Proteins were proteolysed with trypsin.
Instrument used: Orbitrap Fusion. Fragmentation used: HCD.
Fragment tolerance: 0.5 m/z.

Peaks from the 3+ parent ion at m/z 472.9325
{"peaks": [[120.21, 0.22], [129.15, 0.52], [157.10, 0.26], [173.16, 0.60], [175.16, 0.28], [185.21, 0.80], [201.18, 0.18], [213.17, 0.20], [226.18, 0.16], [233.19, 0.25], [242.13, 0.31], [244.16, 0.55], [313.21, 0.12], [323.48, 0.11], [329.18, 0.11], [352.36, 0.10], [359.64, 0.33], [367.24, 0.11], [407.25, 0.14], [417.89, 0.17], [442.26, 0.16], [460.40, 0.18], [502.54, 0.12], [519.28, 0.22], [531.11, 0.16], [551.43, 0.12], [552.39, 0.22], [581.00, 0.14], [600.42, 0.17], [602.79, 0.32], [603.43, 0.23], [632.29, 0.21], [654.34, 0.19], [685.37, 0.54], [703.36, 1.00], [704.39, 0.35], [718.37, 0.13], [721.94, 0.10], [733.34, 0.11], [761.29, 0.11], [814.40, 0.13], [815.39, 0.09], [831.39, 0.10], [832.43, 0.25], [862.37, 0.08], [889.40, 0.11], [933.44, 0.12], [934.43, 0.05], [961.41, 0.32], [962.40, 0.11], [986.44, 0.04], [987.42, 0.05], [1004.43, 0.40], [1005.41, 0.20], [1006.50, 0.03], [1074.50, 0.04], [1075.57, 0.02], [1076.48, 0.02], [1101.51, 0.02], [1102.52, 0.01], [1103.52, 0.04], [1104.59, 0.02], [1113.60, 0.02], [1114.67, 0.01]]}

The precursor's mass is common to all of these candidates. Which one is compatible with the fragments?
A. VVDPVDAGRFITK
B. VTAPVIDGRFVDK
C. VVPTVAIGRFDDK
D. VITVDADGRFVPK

Option D. Matched b and y ions stand at 3 for A, 2 for B, 0 for C and 12 for D.

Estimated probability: 99%
Marked peaks: 120.21 -> Imm-F; 129.15 -> y1-H2O; 185.21 -> a2; 213.17 -> b2; 226.18 -> y2-H2O; 244.16 -> y2; 352.36 -> y6++; 502.54 -> y9++; 552.39 -> y10++; 602.79 -> y11++; 703.36 -> y6; 704.39 -> y6 M+1; 889.40 -> y8; 986.44 -> y9-H2O; 987.42 -> y9-NH3; 1004.43 -> y9; 1005.41 -> y9 M+1; 1074.50 -> b10; 1075.57 -> b10 M+1; 1103.52 -> y10; 1104.59 -> y10 M+1